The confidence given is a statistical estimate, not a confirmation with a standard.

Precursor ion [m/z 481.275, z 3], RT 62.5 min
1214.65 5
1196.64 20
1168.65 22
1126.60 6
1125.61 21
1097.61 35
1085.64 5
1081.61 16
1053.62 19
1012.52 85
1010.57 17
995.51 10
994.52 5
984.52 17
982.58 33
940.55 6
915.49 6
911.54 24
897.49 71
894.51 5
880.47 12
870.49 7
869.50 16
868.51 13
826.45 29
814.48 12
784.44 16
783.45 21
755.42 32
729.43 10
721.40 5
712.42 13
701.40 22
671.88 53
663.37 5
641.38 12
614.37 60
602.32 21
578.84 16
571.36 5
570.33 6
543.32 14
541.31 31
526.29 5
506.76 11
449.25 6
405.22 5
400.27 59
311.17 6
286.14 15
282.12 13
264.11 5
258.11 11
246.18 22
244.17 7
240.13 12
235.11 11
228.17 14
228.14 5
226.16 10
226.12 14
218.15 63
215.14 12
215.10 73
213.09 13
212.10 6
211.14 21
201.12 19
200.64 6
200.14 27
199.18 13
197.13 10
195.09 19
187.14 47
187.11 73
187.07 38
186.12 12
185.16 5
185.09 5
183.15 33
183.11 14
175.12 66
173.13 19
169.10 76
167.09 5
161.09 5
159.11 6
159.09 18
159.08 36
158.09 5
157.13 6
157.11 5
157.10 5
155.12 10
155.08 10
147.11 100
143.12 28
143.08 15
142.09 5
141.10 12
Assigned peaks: 147.11 [y1], 187.11 [a2], 200.14 [y2-H2O], 201.12 [y2-NH3], 215.10 [b2], 218.15 [y2], 258.11 [DAA internal], 286.14 [b3], 543.32 [y10 2+], 570.33 [y11-NH3 2+], 578.84 [y11 2+], 614.37 [y12 2+], 663.37 [y13-NH3 2+], 671.88 [y13 2+], 729.43 [y7], 868.51 [y8-NH3], 1085.64 [y10]
Best match: VDAASLRGLNNLAK (99%)
Calculated monoisotopic mass: 1440.8049 Da
Explained intensity: 28%
From protein: Decorin (DCN, O46542)
Residues: 237-250
Organism: Equus caballus
Observed mass: 1440.803 Da

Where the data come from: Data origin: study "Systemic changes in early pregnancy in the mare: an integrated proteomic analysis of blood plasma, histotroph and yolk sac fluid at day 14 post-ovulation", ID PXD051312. Sampled organism(s): Equus caballus. Digestion protease: trypsin. MS/MS fragmentation: HCD.